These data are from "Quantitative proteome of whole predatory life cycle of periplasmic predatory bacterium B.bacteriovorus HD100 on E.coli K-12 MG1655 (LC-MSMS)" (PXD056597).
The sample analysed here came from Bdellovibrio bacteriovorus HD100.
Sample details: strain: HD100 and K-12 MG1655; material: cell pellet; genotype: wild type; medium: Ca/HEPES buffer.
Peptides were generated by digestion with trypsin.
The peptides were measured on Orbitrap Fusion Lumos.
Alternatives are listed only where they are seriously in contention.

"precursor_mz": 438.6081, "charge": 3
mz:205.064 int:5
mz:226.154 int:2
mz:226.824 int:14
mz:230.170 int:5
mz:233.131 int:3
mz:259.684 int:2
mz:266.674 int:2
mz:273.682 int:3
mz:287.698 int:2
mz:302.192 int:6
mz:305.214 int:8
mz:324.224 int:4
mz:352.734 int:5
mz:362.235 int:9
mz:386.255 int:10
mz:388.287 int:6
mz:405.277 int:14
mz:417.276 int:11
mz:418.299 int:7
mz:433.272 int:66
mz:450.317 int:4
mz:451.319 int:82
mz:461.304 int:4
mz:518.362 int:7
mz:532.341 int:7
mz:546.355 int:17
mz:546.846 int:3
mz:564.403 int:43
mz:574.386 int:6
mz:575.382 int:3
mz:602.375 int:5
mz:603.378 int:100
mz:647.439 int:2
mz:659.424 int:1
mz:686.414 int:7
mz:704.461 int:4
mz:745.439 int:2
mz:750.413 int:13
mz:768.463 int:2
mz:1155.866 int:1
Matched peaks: 451.319 y1; 564.403 y2; 768.463 y4; 362.235 b1; 433.272 b2; 546.355 b3; 603.378 b4; 750.413 b5; 647.439 y3-64; 704.461 y4-64; 686.414 b5-64; 405.277 a2; 518.362 a3; 575.382 a4; 417.276 precursor-64^3+; 205.064 internal GM[Oxidation]; 305.214 cleaved tag
Peptide call: [TMTpro]-GAIGM[Oxidation]LK[TMTpro], probability 75% or [TMTpro]-GALGM[Oxidation]LK[TMTpro], probability 25%
Leucine and isoleucine cannot be told apart here.